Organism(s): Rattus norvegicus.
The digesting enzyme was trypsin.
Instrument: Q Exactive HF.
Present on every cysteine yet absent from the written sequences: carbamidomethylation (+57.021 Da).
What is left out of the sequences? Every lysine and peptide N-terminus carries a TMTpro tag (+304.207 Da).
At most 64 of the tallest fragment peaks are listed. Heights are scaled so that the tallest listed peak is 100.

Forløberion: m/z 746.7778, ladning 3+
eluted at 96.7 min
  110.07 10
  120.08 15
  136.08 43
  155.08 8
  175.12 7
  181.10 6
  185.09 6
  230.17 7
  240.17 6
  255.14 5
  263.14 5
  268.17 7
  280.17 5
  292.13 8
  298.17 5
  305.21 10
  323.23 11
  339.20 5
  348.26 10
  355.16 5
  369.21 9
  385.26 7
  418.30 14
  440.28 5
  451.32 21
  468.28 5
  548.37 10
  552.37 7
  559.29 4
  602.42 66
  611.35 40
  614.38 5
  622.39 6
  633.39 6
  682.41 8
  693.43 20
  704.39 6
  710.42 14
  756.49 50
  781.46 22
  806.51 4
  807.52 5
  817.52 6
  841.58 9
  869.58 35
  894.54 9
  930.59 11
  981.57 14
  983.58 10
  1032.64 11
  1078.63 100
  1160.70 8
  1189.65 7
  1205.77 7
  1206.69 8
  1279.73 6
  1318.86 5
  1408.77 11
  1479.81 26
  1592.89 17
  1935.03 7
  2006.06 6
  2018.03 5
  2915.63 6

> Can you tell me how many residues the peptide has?
Number of residues: 18.

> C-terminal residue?
Arginine, symbol R.

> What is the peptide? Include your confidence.
LLAPGIYQPSLAVPELPR, very high, 99%

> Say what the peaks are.
y10 at 1078.63, b3 at 602.42, b5 at 756.49, immonium Y at 136.08, y5 at 611.35, b6 at 869.58, y7 at 781.46, b1 at 418.30, y9 at 981.57, y6 at 710.42, b7 at 1032.64, whole tag at 305.21, a6 at 841.58, y8 at 894.54, int PSLA at 369.21, int PG at 155.08, int YQ at 292.13, b8 at 1160.70, y11 at 1206.69, y1 at 175.12, y11-NH3 at 1189.65, int PGI at 268.17, y3 at 385.26, int PS at 185.09, int PSL-H2O at 280.17, int LAPG at 339.20, int PSL at 298.17, y2-NH3 at 255.14, int PSLAV at 468.28, int PGIYQ at 559.29

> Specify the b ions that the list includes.
b1, b3, b5, b6, b7 and b8.

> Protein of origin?
Nudix hydrolase 8 (Nudt8, A0ABK0LSJ3), residues 222 to 239; number of other genes with the same peptide: 1.